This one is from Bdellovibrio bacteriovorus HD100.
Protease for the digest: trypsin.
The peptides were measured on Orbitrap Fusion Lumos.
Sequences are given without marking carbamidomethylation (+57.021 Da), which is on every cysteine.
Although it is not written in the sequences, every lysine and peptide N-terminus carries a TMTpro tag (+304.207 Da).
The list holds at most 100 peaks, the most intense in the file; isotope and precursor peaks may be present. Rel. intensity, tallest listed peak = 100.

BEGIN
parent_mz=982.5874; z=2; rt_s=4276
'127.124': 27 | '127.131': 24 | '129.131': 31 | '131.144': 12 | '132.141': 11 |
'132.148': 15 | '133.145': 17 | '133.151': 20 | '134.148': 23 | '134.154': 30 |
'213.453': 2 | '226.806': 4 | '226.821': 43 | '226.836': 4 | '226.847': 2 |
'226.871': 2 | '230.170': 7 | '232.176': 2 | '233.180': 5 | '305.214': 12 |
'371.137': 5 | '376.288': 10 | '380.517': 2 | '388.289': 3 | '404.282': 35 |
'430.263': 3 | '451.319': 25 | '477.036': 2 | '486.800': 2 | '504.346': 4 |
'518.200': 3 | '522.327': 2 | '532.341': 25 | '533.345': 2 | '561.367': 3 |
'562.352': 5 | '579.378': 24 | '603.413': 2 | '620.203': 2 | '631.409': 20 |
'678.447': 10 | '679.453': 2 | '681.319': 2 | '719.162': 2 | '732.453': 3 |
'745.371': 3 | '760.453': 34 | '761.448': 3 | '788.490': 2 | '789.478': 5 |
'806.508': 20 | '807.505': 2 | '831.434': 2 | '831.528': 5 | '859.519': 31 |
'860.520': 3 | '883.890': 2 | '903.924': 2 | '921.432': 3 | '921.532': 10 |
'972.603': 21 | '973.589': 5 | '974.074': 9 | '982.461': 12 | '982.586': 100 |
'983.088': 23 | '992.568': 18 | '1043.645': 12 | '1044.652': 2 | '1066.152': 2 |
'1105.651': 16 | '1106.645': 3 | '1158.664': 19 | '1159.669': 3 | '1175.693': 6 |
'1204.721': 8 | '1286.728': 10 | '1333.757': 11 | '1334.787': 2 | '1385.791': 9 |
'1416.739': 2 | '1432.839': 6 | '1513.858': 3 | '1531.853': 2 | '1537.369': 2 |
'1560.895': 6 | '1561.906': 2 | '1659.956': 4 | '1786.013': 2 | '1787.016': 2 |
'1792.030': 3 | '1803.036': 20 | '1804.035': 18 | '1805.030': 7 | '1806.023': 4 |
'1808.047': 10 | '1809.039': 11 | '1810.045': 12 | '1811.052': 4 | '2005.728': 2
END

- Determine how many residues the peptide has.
  12 residues long.

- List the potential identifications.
  1. VQVEVLADQVQK (almost certain)

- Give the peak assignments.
  - y1, 451.319
- y2, 579.378
- y3, 678.447
- y4, 806.508
- y5, 921.532
- y6, 992.568
- y7, 1105.651
- y8, 1204.721
- y9, 1333.757
- y10, 1432.839
- y11, 1560.895
- b1, 404.282
- b2, 532.341
- b3, 631.409
- b4, 760.453
- b5, 859.519
- b6, 972.603
- b7, 1043.645
- b8, 1158.664
- b9, 1286.728
- b10, 1385.791
- b11, 1513.858
- y2-H2O, 561.367
- y2-NH3, 562.352
- y4-H2O, 788.490
- y4-NH3, 789.478
- a1, 376.288
- a2, 504.346
- a3, 603.413
- a4, 732.453
- a5, 831.528
- precursor-H2O^2, 973.589
- precursor-NH3^2, 974.074
- precursor^2, 982.586
- whole tag, 305.214
- reporter, 127.124
- reporter, 127.131
- reporter, 129.131
- reporter, 131.144
- reporter, 132.141
- reporter, 132.148
- reporter, 133.145
- reporter, 133.151
- reporter, 134.148
- reporter, 134.154
- b2+i, 533.345
- y3+i, 679.453
- y4+i, 807.505
- b5+i, 860.520
- precursor^2+i, 983.088
- b7+i, 1044.652
- y7+i, 1106.645
- b8+i, 1159.669
- y11+i, 1561.906

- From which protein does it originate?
  DUF2796 domain-containing protein (Bd1110, Q6MNX0), residues 140 to 151.

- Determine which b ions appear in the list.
  b1, b2, b3, b4, b5, b6, b7, b8, b9, b10 and b11.

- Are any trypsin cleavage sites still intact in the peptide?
  None present.